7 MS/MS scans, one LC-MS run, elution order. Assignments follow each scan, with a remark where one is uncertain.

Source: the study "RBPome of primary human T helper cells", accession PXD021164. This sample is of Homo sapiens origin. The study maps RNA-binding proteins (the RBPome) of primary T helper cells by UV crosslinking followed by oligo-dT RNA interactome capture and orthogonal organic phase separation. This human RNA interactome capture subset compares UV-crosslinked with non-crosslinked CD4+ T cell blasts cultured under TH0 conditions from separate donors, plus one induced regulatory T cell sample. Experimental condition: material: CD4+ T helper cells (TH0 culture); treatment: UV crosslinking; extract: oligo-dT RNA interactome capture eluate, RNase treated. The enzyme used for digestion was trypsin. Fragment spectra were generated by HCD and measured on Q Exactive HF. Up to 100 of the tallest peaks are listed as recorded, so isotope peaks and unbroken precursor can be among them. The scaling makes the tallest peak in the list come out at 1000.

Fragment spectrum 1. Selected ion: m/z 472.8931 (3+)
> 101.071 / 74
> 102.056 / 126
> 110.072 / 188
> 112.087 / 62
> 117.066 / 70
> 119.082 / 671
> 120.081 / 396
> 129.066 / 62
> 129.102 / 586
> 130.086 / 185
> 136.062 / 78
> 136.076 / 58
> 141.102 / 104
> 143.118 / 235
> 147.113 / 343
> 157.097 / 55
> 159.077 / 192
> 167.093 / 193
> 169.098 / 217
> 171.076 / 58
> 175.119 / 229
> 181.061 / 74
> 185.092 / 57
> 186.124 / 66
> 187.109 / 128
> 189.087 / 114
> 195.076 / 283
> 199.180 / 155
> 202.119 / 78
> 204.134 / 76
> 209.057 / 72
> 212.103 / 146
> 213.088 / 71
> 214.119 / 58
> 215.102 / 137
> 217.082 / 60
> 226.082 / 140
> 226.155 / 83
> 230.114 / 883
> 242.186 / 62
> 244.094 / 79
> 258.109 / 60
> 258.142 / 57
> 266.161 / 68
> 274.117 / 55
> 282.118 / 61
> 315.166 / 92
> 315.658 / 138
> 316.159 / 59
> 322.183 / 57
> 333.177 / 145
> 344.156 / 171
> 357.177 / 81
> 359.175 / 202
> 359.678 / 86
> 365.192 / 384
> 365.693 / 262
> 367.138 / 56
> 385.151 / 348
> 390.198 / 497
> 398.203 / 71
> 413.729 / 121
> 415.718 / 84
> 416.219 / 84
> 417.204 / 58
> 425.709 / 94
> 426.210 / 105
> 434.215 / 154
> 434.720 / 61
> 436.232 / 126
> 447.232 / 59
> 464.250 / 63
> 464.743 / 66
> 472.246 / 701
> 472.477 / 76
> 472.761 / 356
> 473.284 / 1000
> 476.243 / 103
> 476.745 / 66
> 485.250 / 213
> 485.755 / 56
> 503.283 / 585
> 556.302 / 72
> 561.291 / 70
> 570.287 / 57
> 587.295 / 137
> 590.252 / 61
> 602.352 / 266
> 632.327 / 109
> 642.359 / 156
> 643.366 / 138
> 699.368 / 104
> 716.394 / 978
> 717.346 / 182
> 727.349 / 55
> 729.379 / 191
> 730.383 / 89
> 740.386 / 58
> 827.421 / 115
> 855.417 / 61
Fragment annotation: 147.113 y1; 447.232 y3; 740.386 y5; 485.250 y7^2; 587.295 y9^2; 244.094 b2; 129.102 y1-H2O; 130.086 y1-NH3; 266.161 y2-H2O; 426.210 y6-NH3^2; 476.243 y7-H2O^2; 226.082 b2-H2O; 102.056 a1; 101.071 imm(Q); 110.072 imm(H); 120.081 imm(F); 136.076 imm(Y); 476.745 y7-H2O^2 iso1; 485.755 y7^2 iso1
ID: ENGFTQH(+57.02)VYHK - 0.70

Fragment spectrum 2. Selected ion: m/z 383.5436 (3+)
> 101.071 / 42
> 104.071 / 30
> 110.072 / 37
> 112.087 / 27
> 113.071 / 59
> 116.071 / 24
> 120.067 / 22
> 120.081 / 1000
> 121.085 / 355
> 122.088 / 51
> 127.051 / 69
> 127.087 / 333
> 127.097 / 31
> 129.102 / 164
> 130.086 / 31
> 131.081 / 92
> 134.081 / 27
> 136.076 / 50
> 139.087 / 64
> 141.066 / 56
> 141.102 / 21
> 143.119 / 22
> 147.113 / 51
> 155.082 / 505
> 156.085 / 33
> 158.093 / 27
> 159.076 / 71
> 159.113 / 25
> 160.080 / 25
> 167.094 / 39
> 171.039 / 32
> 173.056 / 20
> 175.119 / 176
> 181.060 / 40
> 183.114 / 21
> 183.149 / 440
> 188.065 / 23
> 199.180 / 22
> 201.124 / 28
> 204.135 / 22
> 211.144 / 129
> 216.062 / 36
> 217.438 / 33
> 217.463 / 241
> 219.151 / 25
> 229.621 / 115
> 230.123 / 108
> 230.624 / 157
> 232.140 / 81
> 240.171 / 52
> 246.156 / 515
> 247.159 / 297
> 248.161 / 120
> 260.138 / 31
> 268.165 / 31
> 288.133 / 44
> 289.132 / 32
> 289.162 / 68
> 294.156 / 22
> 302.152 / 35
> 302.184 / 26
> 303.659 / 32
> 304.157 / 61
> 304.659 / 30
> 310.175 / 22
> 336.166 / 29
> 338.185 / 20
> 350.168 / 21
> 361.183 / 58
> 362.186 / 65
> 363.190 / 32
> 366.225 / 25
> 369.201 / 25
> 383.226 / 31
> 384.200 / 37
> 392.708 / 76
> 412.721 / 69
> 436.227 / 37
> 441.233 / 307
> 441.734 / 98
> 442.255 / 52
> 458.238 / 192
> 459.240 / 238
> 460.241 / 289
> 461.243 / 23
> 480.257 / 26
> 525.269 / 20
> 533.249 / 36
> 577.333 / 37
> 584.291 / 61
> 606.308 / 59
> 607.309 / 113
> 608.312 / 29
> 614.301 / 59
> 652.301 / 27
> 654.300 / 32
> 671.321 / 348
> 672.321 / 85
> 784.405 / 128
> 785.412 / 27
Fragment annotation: 175.119 y1; 369.201 y2; 584.291 y4; 671.321 y5; 336.166 y5^2; 784.405 y6; 392.708 y6^2; 441.233 y7^2; 155.082 b2; 268.165 b3; 158.093 y1-NH3; 654.300 y5-NH3; 127.087 a2; 240.171 a3; 101.071 imm(Q); 110.072 imm(H); 112.087 imm(R-NH3); 156.085 b2 iso1; 441.734 y7^2 iso1; 672.321 y5 iso1; 785.412 y6 iso1
ID: GPLPLSSQH(+57.02)R - 0.75

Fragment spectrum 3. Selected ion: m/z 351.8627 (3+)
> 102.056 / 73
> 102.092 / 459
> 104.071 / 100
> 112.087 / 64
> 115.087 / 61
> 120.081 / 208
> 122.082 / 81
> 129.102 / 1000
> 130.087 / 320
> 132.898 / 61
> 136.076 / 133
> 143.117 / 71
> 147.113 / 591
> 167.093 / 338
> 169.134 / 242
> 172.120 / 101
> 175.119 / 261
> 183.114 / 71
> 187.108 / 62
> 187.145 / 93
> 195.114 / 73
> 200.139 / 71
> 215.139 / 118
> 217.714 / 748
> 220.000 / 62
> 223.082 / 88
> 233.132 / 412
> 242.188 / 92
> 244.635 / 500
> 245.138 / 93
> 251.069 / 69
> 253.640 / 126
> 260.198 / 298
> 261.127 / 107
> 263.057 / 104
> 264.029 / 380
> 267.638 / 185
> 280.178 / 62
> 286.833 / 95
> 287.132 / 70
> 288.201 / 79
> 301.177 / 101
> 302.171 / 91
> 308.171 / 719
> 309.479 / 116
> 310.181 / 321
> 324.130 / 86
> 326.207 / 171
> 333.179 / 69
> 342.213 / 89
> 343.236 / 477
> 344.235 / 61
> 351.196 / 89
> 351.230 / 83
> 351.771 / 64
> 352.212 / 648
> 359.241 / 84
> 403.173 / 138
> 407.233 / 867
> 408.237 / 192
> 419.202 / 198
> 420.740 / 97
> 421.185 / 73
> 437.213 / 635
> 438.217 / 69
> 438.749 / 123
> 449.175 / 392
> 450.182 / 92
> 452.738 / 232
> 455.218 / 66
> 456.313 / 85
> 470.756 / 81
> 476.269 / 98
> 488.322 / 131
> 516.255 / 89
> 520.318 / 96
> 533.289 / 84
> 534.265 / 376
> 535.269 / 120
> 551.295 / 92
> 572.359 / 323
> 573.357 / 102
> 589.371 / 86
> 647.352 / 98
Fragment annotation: 147.113 y1; 260.198 y2; 407.233 y3; 520.318 y4; 470.756 y7^2; 308.171 b2; 437.213 b3; 534.265 b4; 267.638 b4^2; 647.352 b5; 129.102 y1-H2O; 130.087 y1-NH3; 242.188 y2-H2O; 343.236 y3-CH4SO; 438.749 y7-CH4SO^2; 419.202 b3-H2O; 516.255 b4-H2O; 280.178 a2; 403.173 int. H(+57.02)EP-H2O; 421.185 int. H(+57.02)EP; 102.056 imm(E); 408.237 y3 iso1; 438.217 b3 iso1; 535.269 b4 iso1
ID: IH(+57.02)EPIM(+15.99)LK - 0.55; alternatively (+57.02)-IHEPIM(+15.99)LK - 0.15
The doubt is over which residue is modified.

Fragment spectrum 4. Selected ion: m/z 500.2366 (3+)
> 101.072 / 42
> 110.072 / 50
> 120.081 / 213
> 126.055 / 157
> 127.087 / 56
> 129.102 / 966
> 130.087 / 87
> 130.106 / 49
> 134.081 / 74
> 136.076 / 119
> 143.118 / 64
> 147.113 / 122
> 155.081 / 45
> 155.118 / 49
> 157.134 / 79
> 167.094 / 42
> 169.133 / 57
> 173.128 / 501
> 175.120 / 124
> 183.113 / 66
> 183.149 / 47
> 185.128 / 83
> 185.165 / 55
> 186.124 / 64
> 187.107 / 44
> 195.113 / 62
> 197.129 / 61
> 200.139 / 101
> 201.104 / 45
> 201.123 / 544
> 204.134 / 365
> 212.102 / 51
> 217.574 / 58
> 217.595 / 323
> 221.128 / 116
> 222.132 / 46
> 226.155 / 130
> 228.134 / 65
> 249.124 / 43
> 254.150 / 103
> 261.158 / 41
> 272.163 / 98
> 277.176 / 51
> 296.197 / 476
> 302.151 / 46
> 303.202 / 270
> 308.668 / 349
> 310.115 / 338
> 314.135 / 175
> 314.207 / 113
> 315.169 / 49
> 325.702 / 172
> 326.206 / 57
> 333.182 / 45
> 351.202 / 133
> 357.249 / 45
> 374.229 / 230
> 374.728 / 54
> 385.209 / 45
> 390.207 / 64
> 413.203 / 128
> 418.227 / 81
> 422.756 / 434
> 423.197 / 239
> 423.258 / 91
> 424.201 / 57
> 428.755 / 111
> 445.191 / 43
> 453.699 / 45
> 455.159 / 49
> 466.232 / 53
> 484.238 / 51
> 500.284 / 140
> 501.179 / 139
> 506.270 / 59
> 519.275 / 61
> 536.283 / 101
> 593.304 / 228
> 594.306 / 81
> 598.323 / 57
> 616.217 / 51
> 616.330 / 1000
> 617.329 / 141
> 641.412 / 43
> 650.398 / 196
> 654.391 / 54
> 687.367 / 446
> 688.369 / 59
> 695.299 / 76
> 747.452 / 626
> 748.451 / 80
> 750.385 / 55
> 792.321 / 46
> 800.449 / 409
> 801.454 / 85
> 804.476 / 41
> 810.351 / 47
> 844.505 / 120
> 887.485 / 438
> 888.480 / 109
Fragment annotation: 147.113 y1; 204.134 y2; 351.202 y3; 466.232 y4; 695.299 y6; 453.699 y8^2; 310.115 b2; 423.197 b3; 212.102 b3^2; 536.283 b4; 593.304 b5; 129.102 y1-H2O; 130.087 y1-NH3; 186.124 y2-H2O; 187.107 y2-NH3; 792.321 y7-NH3; 445.191 y8-NH3^2; 110.072 imm(H); 120.081 imm(F); 130.106 y1-H2O iso1; 424.201 b3 iso1; 594.306 b5 iso1
ID: DH(+57.02)LIGPNDNDFGK - 0.40; alternatively (+57.02)-DHLIGPNDNDFGK - 0.20; alternatively D(+57.02)HLIGPNDNDFGK - 0.10
The doubt is over which residue is modified.

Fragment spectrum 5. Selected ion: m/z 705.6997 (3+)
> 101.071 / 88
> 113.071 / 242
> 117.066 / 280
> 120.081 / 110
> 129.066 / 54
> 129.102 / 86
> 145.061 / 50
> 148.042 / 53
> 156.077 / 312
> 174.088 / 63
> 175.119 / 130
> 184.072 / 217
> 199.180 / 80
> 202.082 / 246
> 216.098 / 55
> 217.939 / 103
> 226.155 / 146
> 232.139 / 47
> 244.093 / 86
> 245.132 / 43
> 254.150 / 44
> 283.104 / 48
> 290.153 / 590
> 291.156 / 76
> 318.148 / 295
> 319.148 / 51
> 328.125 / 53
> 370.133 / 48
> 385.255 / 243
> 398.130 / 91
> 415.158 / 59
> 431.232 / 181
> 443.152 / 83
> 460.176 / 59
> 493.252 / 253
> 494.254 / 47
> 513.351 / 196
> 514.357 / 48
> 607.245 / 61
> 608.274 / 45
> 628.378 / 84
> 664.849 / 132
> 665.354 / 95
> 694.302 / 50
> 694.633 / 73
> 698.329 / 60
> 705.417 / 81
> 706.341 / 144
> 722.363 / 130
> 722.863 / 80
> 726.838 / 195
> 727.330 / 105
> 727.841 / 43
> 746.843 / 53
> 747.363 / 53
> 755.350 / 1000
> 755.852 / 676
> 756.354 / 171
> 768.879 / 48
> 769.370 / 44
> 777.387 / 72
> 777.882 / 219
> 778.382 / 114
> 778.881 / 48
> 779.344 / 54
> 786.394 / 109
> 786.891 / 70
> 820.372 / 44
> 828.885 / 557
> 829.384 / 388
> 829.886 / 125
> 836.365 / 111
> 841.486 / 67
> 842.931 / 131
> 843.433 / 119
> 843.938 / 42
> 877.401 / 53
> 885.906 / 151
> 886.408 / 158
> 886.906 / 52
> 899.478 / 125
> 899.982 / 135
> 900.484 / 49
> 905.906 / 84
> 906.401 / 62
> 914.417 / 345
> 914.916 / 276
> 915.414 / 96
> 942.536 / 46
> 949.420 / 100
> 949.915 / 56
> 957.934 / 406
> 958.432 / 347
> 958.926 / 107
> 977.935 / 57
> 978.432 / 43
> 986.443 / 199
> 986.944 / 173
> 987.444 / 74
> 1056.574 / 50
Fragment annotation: 175.119 y1; 385.255 y3; 513.351 y4; 628.378 y5; 841.486 y7; 942.536 y8; 1056.574 y9; 664.849 y12^2; 722.363 y13^2; 786.394 y14^2; 842.931 y15^2; 899.478 y16^2; 318.148 b2; 431.232 b3; 777.387 y14-H2O^2; 777.882 y14-NH3^2; 254.150 b2-CH4SO; 290.153 a2; 101.071 imm(Q); 291.156 a2 iso1; 319.148 b2 iso1; 514.357 y4 iso1; 665.354 y12^2 iso1; 722.863 y13^2 iso1; 778.382 y14-NH3^2 iso1; 778.881 y14-NH3^2 iso2; 786.891 y14^2 iso1; 843.433 y15^2 iso1; 843.938 y15^2 iso2; 899.982 y16^2 iso1; 900.484 y16^2 iso2
ID: (+57.02)-M(+15.99)ILIQDGSQNTNVDKPLR - 0.60

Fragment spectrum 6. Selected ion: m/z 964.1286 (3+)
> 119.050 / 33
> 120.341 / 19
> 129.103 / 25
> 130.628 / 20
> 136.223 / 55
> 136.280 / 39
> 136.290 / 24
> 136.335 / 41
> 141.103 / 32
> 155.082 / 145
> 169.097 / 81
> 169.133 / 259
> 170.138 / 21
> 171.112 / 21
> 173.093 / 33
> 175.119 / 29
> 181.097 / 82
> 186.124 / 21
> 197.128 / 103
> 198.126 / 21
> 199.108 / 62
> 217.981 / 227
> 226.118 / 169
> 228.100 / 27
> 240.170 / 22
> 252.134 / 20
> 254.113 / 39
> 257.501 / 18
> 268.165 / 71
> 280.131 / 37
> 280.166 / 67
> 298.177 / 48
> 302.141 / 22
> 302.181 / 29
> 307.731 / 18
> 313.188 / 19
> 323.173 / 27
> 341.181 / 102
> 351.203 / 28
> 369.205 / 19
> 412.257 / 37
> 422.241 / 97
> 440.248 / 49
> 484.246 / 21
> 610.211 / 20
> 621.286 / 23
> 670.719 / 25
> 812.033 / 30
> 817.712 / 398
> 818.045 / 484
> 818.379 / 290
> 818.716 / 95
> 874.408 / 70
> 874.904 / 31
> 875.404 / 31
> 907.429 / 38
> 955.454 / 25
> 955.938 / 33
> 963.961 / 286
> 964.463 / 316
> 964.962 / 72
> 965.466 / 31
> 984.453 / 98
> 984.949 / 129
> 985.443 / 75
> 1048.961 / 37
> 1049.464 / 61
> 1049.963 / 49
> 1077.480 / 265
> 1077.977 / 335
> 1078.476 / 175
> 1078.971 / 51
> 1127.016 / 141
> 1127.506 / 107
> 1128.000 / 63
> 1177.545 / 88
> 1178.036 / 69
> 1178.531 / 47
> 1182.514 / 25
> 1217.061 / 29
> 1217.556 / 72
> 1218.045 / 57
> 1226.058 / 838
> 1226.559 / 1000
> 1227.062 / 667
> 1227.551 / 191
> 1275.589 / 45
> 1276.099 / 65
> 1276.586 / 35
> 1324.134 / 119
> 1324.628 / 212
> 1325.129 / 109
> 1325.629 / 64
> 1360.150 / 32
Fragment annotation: 874.408 y17^2; 955.938 y18^2; 984.453 y19^2; 1048.961 y20^2; 1077.480 y21^2; 1127.016 y22^2; 1177.545 y23^2; 1226.058 y24^2; 1275.589 y25^2; 1324.134 y26^2; 173.093 b2; 341.181 b4; 440.248 b5; 1217.061 y24-H2O^2; 1217.556 y24-NH3^2; 155.082 b2-H2O; 226.118 b3-H2O; 323.173 b4-H2O; 422.241 b5-H2O; 313.188 a4; 412.257 a5; 141.103 int. AP-CO; 169.097 int. AP; 169.133 int. PV-CO; 171.112 int. PT-CO; 181.097 int. PT-H2O; 197.128 int. PV; 199.108 int. PT; 268.165 int. APV; 280.166 int. VPT-H2O; 298.177 int. VPT; 170.138 int. PV-CO iso1; 874.904 y17^2 iso1; 875.404 y17^2 iso2; 984.949 y19^2 iso1; 985.443 y19^2 iso2; 1049.464 y20^2 iso1; 1049.963 y20^2 iso2; 1077.977 y21^2 iso1; 1078.476 y21^2 iso2; 1078.971 y21^2 iso3; 1226.559 y24^2 iso1; 1227.062 y24^2 iso2; 1276.099 y25^2 iso1; 1324.628 y26^2 iso1; 1325.129 y26^2 iso2; 1325.629 y26^2 iso3
ID: ATAPVPTVGEGYGYGHESELSQASAAARN - 0.90

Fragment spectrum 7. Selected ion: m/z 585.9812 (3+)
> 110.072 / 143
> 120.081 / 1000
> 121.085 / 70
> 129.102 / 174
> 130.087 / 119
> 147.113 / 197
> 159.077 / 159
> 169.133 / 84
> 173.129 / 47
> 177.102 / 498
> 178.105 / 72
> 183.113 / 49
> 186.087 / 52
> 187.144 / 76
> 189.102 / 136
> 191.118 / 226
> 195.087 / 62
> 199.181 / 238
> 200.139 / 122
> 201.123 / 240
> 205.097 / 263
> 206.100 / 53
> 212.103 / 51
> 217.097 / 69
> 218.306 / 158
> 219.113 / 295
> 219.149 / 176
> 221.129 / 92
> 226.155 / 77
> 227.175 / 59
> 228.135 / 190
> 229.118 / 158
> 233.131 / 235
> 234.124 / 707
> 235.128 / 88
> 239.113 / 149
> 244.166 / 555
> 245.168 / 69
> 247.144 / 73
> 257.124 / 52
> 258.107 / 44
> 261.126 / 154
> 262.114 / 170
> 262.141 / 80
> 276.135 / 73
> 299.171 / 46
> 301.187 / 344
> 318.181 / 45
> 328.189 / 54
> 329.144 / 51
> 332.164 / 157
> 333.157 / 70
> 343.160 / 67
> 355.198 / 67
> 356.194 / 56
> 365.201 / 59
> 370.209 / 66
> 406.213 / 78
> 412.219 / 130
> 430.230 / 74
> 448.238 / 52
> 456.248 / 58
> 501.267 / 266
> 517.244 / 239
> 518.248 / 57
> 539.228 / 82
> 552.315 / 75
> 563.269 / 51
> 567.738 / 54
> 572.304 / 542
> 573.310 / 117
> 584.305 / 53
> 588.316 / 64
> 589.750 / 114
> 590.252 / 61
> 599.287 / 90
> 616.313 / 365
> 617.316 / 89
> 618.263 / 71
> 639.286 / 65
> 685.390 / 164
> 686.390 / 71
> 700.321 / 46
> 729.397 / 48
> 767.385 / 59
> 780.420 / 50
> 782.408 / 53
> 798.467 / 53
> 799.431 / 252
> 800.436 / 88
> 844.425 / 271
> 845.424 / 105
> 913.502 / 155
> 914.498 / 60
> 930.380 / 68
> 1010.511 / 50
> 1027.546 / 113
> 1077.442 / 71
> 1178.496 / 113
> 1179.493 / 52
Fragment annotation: 147.113 y1; 244.166 y2; 430.230 y3; 501.267 y4; 572.304 y5; 685.390 y6; 799.431 y7; 1027.546 y9; 261.126 b2; 332.164 b3; 517.244 b5; 616.313 b6; 729.397 b7; 844.425 b8; 129.102 y1-H2O; 130.087 y1-NH3; 226.155 y2-H2O; 412.219 y3-H2O; 782.408 y7-NH3; 1010.511 y9-NH3; 552.315 b6-CH4SO; 599.287 b6-NH3; 233.131 a2; 588.316 a6; 257.124 int. AGQ; 299.171 int. NLA; 328.189 int. VLD; 329.144 int. AAE(+57.02); 343.160 int. DIN; 356.194 int. AGQV; 370.209 int. IAGQ; 456.248 int. QVLD; 245.168 y2 iso1; 518.248 b5 iso1; 573.310 y5 iso1; 617.316 b6 iso1; 686.390 y6 iso1; 800.436 y7 iso1; 845.424 b8 iso1
ID: M(+15.99)IAGQVLDINLAAE(+57.02)PK - 0.75